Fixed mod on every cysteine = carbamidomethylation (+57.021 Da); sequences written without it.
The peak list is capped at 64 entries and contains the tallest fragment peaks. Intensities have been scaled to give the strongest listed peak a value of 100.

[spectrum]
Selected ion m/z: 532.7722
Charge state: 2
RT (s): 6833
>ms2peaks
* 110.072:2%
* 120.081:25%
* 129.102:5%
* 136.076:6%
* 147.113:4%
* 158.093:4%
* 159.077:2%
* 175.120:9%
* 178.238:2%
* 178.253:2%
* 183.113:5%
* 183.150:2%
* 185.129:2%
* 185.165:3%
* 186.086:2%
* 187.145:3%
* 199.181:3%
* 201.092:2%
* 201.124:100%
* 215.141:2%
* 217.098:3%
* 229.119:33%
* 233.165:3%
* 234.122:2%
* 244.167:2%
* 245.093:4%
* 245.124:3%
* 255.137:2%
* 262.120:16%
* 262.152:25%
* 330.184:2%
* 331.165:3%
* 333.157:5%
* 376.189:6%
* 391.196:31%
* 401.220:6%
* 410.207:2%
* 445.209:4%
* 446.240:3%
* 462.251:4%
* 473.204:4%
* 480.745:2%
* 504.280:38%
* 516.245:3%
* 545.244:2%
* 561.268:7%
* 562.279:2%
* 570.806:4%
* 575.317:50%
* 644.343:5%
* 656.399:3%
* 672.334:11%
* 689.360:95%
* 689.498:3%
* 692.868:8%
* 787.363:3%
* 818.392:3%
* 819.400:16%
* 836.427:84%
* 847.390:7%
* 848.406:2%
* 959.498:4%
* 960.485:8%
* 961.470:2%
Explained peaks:
175.120 y1+
262.152 y2+
391.196 y3+
504.280 y4+
575.317 y5+
689.360 y6+
836.427 y7+
229.119 b2+
376.189 b3+
561.268 b5+
158.093 y1-NH3+
245.124 y2-NH3+
672.334 y6-NH3+
819.400 y7-NH3+
410.207 y7-NH3++
473.204 b4-NH3+
201.124 a2+
185.129 AI internal
186.086 NA internal
262.120 FN internal
333.157 FNA internal
446.240 LFNA internal
120.081 imm(F)
Peptide: DLFNAIESR
Match confidence: 0.99
Modified residues: none; Mass error: +0.0 ppm; Share of listed intensity explained: 80%; Order not shown by the fragments: D1-L2

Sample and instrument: Organism of origin: Caenorhabditis elegans. Sample conditions: material: whole body; genotype: wild type; treatment: Escherichia coli OP50 (control); time: 12 h post L4 (young adult); medium: peptone-free medium plates. Digest: trypsin. How were the spectra acquired? On Orbitrap Fusion Lumos, using HCD.